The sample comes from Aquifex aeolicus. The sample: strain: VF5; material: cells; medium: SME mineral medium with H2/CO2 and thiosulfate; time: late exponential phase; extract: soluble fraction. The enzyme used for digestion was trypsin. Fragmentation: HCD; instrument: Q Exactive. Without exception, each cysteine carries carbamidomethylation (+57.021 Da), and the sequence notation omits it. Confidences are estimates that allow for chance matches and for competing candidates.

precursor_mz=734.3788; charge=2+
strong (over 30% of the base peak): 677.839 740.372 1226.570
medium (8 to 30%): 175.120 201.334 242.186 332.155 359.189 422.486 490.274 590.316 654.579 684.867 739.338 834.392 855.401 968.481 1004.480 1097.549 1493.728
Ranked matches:
- IKEEIDPSFSFR	0.99
Chemical formula: C67H102N16O21
Mass error: +1.7 ppm
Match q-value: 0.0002
Protein's organism: Aquifex aeolicus
Neutral mass: 1466.743 Da
Interpreted peaks: 175.120 [y1], 740.372 [y6], 855.401 [y7], 968.481 [y8], 1226.570 [y10], 677.839 [y11++], 242.186 [b2]